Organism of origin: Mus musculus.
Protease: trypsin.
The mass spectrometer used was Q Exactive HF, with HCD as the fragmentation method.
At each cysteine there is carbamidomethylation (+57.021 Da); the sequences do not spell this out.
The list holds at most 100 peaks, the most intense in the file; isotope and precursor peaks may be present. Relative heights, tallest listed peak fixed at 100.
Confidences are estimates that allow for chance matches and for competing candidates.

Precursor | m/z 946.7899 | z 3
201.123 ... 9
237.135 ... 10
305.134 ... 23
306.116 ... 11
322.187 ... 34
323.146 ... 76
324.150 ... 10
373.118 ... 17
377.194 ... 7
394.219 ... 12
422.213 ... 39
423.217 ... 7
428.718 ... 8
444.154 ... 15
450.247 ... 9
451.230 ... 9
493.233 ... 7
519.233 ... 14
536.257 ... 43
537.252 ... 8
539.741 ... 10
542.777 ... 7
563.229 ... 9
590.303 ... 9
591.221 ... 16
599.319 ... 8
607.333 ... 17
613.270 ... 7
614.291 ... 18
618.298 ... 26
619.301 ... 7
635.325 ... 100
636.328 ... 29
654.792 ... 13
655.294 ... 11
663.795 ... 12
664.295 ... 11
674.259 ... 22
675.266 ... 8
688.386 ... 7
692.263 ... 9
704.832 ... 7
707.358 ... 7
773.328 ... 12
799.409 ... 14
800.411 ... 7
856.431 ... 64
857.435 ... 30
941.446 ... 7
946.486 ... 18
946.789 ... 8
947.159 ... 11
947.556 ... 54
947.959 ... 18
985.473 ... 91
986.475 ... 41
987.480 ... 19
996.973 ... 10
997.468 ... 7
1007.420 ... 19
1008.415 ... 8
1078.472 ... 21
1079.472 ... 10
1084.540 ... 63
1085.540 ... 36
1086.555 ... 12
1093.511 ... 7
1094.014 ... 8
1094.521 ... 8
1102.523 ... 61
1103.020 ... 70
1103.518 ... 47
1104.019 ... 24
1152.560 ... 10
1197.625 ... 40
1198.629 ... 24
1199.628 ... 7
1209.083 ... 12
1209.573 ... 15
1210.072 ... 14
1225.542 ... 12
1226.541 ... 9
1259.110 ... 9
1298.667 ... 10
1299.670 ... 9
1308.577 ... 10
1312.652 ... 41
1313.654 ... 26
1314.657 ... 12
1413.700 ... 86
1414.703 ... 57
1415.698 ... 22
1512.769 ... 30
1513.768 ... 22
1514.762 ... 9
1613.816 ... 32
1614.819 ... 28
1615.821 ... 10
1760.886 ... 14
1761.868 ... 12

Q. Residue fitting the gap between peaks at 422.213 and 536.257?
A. Measured gap 114.044 versus residue mass 114.043: a match to asparagine (N).

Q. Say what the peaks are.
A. [(322.187, "y2"), (451.230, "y3"), (614.291, "y4"), (799.409, "y6"), (856.431, "y7"), (428.718, "y7 2+"), (985.473, "y8"), (493.233, "y8 2+"), (1084.540, "y9"), (542.777, "y9 2+"), (1197.625, "y10"), (599.319, "y10 2+"), (1312.652, "y11"), (1413.700, "y12"), (707.358, "y12 2+"), (1512.769, "y13"), (1613.816, "y14"), (1760.886, "y15"), (1102.523, "y19 2+"), (1209.083, "y21 2+"), (323.146, "b3"), (422.213, "b4"), (536.257, "b5"), (635.325, "b6"), (1078.472, "b10"), (539.741, "b10 2+"), (1225.542, "b11"), (613.270, "b11 2+"), (663.795, "b12 2+"), (590.303, "y10-H2O 2+"), (1093.511, "y19-H2O 2+"), (305.134, "b3-H2O"), (306.116, "b3-NH3"), (519.233, "b5-NH3"), (618.298, "b6-NH3"), (1308.577, "b12-H2O"), (654.792, "b12-H2O 2+"), (394.219, "a4"), (607.333, "a6"), (946.789, "parent 3+"), (201.123, "internal-TV"), (237.135, "internal-HV"), (373.118, "internal-PDC"), (444.154, "internal-PDCA"), (450.247, "internal-HVNV"), (591.221, "internal-PDCAF"), (324.150, "b3 isotope"), (423.217, "b4 isotope"), (619.301, "b6-NH3 isotope"), (636.328, "b6 isotope"), (655.294, "b12-H2O 2+ isotope"), (664.295, "b12 2+ isotope"), (800.411, "y6 isotope"), (857.435, "y7 isotope"), (986.475, "y8 isotope"), (987.480, "y8 2nd isotope"), (1079.472, "b10 isotope"), (1085.540, "y9 isotope"), (1094.014, "y19-H2O 2+ isotope"), (1094.521, "y19-H2O 2+ 2nd isotope"), (1103.020, "y19 2+ isotope"), (1103.518, "y19 2+ 2nd isotope"), (1104.019, "y19 2+ 3rd isotope"), (1198.629, "y10 isotope"), (1199.628, "y10 2nd isotope"), (1226.541, "b11 isotope"), (1313.654, "y11 isotope"), (1314.657, "y11 2nd isotope"), (1414.703, "y12 isotope"), (1415.698, "y12 2nd isotope"), (1513.768, "y13 isotope"), (1514.762, "y13 2nd isotope"), (1614.819, "y14 isotope"), (1615.821, "y14 2nd isotope")]

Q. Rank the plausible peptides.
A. ANHVNVPDCAFTVTDLVEGGKYEFR
Est. probability: 0.99

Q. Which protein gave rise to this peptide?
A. Titin (Ttn, A2ASS6), residues 22112 to 22136.

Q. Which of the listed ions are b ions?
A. b3, b4, b5, b6, b10, b11 and b12.

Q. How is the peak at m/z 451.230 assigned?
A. The peak at m/z 451.230 is the ion y3, which here means the last 3 residues (EFR), charge 1+.